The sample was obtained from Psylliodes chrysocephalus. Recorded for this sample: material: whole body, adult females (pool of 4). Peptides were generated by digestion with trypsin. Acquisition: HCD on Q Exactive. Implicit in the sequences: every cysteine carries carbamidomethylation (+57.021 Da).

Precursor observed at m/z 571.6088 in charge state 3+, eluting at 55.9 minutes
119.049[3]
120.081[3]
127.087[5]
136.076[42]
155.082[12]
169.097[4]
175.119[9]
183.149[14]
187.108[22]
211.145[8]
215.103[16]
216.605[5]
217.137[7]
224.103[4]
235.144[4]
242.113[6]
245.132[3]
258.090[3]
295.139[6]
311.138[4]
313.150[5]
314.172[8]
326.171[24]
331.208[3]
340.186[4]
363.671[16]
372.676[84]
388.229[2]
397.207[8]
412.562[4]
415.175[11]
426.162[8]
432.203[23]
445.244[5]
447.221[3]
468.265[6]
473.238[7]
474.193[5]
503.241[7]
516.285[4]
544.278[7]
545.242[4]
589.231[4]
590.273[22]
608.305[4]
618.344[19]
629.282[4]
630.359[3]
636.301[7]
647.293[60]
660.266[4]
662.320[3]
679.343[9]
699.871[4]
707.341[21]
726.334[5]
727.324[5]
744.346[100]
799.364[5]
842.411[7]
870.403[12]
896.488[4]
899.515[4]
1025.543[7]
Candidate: APIDFYYVPGSAPCR (0.99)
Mods: only the fixed ones | Calculated mass: 1711.8028 Da | Share of listed intensity explained: 78% | Cleavages seen: 11 of 14 | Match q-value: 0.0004 | From protein: GST N-terminal domain-containing protein (PSYICH_LOCUS7967, A0A9P0CZ38) | Taxon: Psylliodes chrysocephalus
Peak assignments: {"120.08": "Imm-F", "127.09": "internal-PG-CO", "136.08": "Imm-Y", "155.08": "internal-PG", "169.10": "b2", "175.12": "y1", "183.15": "internal-PI-CO", "211.15": "internal-PI", "216.61": "y3++", "224.10": "internal-PGS-H2O", "242.11": "internal-PGS", "258.09": "internal-PC", "311.14": "internal-FY", "313.15": "internal-PGSA", "326.17": "internal-PID", "363.67": "y7-H2O++", "372.68": "y7++", "397.21": "b4", "415.18": "y3-NH3", "432.20": "y3", "473.24": "internal-PIDF", "503.24": "y4", "516.29": "a5", "544.28": "b5", "589.23": "internal-DFYY", "590.27": "y5", "629.28": "y6-H2O", "636.30": "internal-PIDFY", "647.29": "y6", "679.34": "a6", "707.34": "b6", "726.33": "y7-H2O", "727.32": "y7-NH3", "744.35": "y7", "799.36": "internal-PIDFYY", "842.41": "a7", "870.40": "b7"}
Looks chimeric with: DVVYPLESELVHGVR, charge 3, m/z 571.31; its peaks: b2 215.10, b3 314.17, y3 331.21, y4 468.27, y9 1025.54